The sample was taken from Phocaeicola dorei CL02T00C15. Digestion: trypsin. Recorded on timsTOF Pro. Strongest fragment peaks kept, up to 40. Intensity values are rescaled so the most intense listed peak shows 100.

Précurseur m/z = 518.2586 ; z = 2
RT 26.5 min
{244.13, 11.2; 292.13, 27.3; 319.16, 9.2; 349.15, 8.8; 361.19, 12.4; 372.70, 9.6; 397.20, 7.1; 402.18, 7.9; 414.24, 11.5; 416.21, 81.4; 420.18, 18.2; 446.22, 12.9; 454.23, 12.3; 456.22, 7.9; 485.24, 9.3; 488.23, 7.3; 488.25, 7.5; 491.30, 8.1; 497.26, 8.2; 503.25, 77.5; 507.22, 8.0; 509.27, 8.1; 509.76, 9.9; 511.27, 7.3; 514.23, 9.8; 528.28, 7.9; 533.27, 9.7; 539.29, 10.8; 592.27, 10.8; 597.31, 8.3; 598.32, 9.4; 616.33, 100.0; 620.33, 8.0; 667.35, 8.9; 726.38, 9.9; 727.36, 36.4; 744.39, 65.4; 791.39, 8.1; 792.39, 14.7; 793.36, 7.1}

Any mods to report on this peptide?
No.

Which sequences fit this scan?
#1 AGYQISPDGK - 0.99

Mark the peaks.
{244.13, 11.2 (unknown); 292.13, 27.3 (b3); 319.16, 9.2 (y3); 349.15, 8.8 (internal GYQ); 361.19, 12.4 (unknown); 372.70, 9.6 (y7(2+)); 397.20, 7.1 (unknown); 402.18, 7.9 (b4-H2O); 414.24, 11.5 (unknown); 416.21, 81.4 (y4); 420.18, 18.2 (b4); 446.22, 12.9 (unknown); 454.23, 12.3 (y8(2+)); 456.22, 7.9 (unknown); 485.24, 9.3 (y5-H2O); 488.23, 7.3 (unknown); 488.25, 7.5 (unknown); 491.30, 8.1 (unknown); 497.26, 8.2 (unknown); 503.25, 77.5 (y5); 507.22, 8.0 (unknown); 509.27, 8.1 (unknown); 509.76, 9.9 (unknown); 511.27, 7.3 (unknown); 514.23, 9.8 (unknown); 528.28, 7.9 (unknown); 533.27, 9.7 (b5); 539.29, 10.8 (unknown); 592.27, 10.8 (unknown); 597.31, 8.3 (unknown); 598.32, 9.4 (y6-H2O); 616.33, 100.0 (y6); 620.33, 8.0 (unknown); 667.35, 8.9 (unknown); 726.38, 9.9 (y7-H2O); 727.36, 36.4 (y7-NH3); 744.39, 65.4 (y7); 791.39, 8.1 (unknown); 792.39, 14.7 (unknown); 793.36, 7.1 (unknown)}

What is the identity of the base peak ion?
The peak at m/z 616.33 is assigned to y6, which represents the last 6 residues (ISPDGK), charge 1+.

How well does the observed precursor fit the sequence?
The deviation from the calculated m/z of 518.2589 is -0.6 ppm.

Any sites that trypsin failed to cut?
No.

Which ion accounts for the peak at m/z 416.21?
The signal at m/z 416.21 corresponds to y4, namely the last 4 residues (PDGK), charge 1+.